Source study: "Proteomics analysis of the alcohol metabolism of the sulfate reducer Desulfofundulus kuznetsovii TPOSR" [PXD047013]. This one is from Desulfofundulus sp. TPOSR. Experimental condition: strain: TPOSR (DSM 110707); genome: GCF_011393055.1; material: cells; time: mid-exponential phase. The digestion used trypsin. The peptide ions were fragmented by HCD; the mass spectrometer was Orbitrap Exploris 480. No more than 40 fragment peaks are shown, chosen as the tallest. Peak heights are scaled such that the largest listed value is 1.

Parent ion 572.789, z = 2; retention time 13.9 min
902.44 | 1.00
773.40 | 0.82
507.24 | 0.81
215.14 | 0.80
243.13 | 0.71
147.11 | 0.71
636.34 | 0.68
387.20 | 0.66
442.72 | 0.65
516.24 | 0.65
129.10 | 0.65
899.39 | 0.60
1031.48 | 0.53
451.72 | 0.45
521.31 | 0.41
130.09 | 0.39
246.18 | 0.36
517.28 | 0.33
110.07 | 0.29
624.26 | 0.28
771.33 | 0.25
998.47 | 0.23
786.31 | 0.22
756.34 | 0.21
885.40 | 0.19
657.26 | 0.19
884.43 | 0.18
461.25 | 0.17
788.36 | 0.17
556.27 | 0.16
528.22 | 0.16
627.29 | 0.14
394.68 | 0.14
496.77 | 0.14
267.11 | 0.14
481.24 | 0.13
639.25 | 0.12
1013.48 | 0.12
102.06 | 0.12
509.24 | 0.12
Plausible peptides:
#1 IEEHDFQVK | almost certain, 99%
Formula: C51H77N13O17 | Calculated monoisotopic mass: 1143.5560 Da | Explained intensity: 85% | Backbone bonds with an ion: 8 of 8 | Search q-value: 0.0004 | Measured neutral mass: 1143.563 Da | Termini: one end was not made by the enzyme | Order not shown by the fragments: none
Peak identities:
147.11	y1
246.18	y2
521.31	y4
636.34	y5
773.40	y6
387.20	y6^2
902.44	y7
451.72	y7^2
1031.48	y8
516.24	y8^2
243.13	b2
509.24	b4
624.26	b5
771.33	b6
899.39	b7
998.47	b8
129.10	y1-H2O
130.09	y1-NH3
884.43	y7-H2O
442.72	y7-H2O^2
1013.48	y8-H2O
507.24	y8-H2O^2
215.14	a2
481.24	a4
267.11	internal EH
528.22	internal HDFQ
102.06	imm E
110.07	imm H